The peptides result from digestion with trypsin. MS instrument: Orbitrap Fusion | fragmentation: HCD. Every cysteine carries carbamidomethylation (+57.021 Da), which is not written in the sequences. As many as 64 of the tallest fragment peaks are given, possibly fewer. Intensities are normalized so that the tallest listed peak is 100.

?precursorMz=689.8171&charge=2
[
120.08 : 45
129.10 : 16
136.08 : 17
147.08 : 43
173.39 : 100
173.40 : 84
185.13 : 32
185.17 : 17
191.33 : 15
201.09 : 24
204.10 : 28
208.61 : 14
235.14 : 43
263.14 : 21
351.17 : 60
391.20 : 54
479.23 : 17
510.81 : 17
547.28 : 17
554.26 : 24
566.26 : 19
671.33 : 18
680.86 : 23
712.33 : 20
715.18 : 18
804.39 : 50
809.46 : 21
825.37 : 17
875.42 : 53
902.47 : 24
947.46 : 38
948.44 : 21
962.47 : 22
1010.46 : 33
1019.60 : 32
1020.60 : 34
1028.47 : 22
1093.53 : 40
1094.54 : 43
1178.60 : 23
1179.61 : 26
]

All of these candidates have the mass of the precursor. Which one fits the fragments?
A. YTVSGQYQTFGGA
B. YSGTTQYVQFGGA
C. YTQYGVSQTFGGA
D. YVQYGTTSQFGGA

Best fit: D
Per candidate, the matched b and y ions number 4 for A, 5 for B, 5 for C and 11 for D.

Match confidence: secure, 99%
Annotation: 351.17 = y4; 391.20 = b3; 120.08 = imm. F; 147.08 = y2; 235.14 = a2; 1010.46 = b9-H2O; 204.10 = y3; 554.26 = b4; 1028.47 = b9; 263.14 = b2; 712.33 = b6; 566.26 = y6; 825.37 = y9; 479.23 = y5; 136.08 = imm. Y